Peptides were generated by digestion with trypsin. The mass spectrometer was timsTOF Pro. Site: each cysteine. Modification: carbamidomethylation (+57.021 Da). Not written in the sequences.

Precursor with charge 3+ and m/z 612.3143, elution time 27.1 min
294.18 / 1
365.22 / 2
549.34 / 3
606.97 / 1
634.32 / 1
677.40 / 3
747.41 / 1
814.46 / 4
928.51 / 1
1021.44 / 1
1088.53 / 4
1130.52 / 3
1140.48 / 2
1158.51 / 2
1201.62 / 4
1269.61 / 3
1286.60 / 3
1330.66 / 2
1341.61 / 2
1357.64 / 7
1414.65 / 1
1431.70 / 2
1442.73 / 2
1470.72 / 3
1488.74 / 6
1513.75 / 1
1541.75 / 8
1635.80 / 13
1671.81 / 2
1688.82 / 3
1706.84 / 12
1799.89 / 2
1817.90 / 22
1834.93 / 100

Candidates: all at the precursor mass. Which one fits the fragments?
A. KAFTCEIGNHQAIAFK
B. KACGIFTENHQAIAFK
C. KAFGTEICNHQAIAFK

C fits best.

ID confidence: 0.99
Ion assignments: [(294.18, "y2+"), (365.22, "y3+"), (549.34, "y5+"), (634.32, "b6+"), (677.40, "y6+"), (747.41, "b7+"), (814.46, "y7+"), (928.51, "y8+"), (1088.53, "y9+"), (1201.62, "y10+"), (1286.60, "b11+"), (1330.66, "y11+"), (1357.64, "b12+"), (1431.70, "y12+"), (1442.73, "a13+"), (1470.72, "b13+"), (1488.74, "y13+"), (1541.75, "b14+"), (1635.80, "y14+"), (1671.81, "b15-NH3+"), (1688.82, "b15+"), (1706.84, "y15+"), (1834.93, "parent+")]